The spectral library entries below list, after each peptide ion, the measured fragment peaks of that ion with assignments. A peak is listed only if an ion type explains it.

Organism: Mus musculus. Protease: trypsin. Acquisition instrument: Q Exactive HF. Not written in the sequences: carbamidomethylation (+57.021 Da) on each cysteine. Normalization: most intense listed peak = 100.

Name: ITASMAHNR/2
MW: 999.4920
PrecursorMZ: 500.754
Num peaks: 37
74.0607 7 immonium T
86.0970 100 immonium L/I
104.0533 6 immonium M
110.0714 2 immonium H
145.0970 12 int(TA-CO)
159.0759 3 int(AS)
173.0926 10 int(TA)
175.1190 17 y_1
187.1441 45 a_2
197.1284 29 b_2-H2O
215.1393 22 b_2
242.1122 2 int(TAS-H2O)
260.1249 2 int(TAS)
268.1644 10 b_3-H2O
272.1074 2 int(ASM-H2O)
272.1357 2 y_2-NH3
289.1611 8 y_2
290.1163 2 int(ASM)
314.6524 7 y_5(2+)
349.1646 2 y_6-H2O(2+)
355.1985 2 b_4-H2O
358.1687 18 y_6(2+)
393.6878 18 y_7(2+)
409.1944 2 y_3-NH3
426.2217 17 y_3
435.2058 5 y_8-H2O(2+)
444.2111 20 y_8(2+)
491.7496 2 p-H2O(2+)
497.2573 30 y_4
628.2980 24 y_5
698.3059 2 y_6-NH3
715.3307 52 y_6
768.3589 2 y_7-H2O
769.3388 7 y_7-NH3
786.3669 87 y_7
869.4103 4 y_8-H2O
887.4154 43 y_8
Certainty: near certain

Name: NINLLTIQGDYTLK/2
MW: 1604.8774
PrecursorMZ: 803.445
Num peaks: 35
129.1026 17 y_1-H2O
130.0863 11 y_1-NH3
136.0756 10 immonium Y
147.1128 22 y_1
187.1442 3 int(LT-CO)
200.1393 93 a_2
211.1078 8 b_2-NH3
215.1389 8 int(LT)
228.1342 89 b_2
242.1496 8 int(IQ)
260.1970 4 y_2
325.1507 10 b_3-NH3
341.2189 18 int(INL)
342.1771 65 b_3
361.2444 14 y_3
438.2339 7 b_4-NH3
442.2662 3 int(NLLT)
455.2615 34 b_4
506.2967 8 y_4-H2O
524.3082 22 y_4
551.3204 3 b_5-NH3
568.3442 7 b_5
639.3344 7 y_5
651.3823 8 b_6-H2O
696.3564 41 y_6
806.4008 11 y_7-H2O
807.3841 20 y_7-NH3
824.4163 37 y_7
937.4974 38 y_8
1020.5359 4 y_9-H2O
1038.5458 100 y_9
1133.6167 7 y_10-H2O
1151.6293 65 y_10
1264.7052 19 y_11
1378.7600 41 y_12
Certainty: near certain

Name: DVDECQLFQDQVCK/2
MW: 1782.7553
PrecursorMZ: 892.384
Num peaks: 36
129.1020 18 y_1-H2O
130.0865 8 y_1-NH3
133.0430 16 immonium C(cam)
147.1126 25 y_1
187.1078 64 a_2
215.1031 42 b_2
244.0938 5 int(QD)
245.0769 36 int(DE)
272.0699 7 int(EC-H2O)
289.0964 29 int(CQ)
290.0815 5 int(EC)
307.1439 82 y_2
330.1295 42 b_3
343.1611 5 int(DQV)
372.1524 6 int(QDQ)
387.0988 5 int(DEC-H2O)
402.1808 8 int(CQL)
405.1072 21 int(DEC)
406.2119 21 y_3
459.1709 19 b_4
517.2441 16 y_4-NH3
533.1668 5 int(DECQ)
534.2732 25 y_4
619.2004 5 b_5
649.2958 41 y_5
730.2386 5 b_6-NH3
760.3286 19 y_6-NH3
777.3589 44 y_6
860.3350 8 b_7
924.4257 100 y_7
1007.4100 6 b_8
1037.5098 59 y_8
1148.5452 20 y_9-NH3
1165.5735 19 y_9
1325.6049 28 y_10
1569.6760 6 y_12
Certainty: near certain

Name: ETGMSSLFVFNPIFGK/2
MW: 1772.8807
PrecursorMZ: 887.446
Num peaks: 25
129.1019 10 y_1-H2O
130.0862 6 y_1-NH3
147.1127 6 y_1
173.1280 8 int(SL-CO)
183.1489 12 int(PI-CO)
187.1073 11 y_2-NH3
201.1227 12 int(SL)
204.1338 26 y_2
211.1440 8 int(PI)
270.1082 10 b_3-H2O
288.1184 28 b_3
325.1864 19 int(NPI)
351.2034 49 y_3
401.1493 26 b_4-H2O
472.2590 8 int(FNPI)
488.1794 10 b_5-H2O
561.3403 100 y_5
675.3787 28 y_6
688.3048 7 b_7-H2O
822.4530 51 y_7
921.5198 42 y_8
1068.5890 68 y_9
1181.6768 22 y_10
1268.6908 25 y_11
1355.7383 31 y_12
Certainty: near certain

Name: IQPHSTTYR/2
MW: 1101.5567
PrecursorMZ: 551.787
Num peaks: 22
84.0449 2 immonium Q-NH3
86.0970 93 immonium L/I
101.0711 2 immonium Q
110.0715 13 immonium H
112.0878 2 immonium R-NH3
175.1187 16 y_1
207.1241 7 int(PH-CO)
225.1229 11 b_2-NH3
226.1185 3 int(QP)
235.1189 33 int(PH)
242.1492 18 b_2
373.6815 12 y_6-H2O(2+)
382.6870 28 y_6(2+)
431.2142 22 y_7(2+)
486.2374 10 y_8-H2O(2+)
486.7279 6 y_8-NH3(2+)
540.2780 8 y_4
609.2959 3 y_5-H2O
627.3091 45 y_5
764.3708 15 y_6
844.3917 7 y_7-NH3
861.4197 100 y_7
Certainty: near certain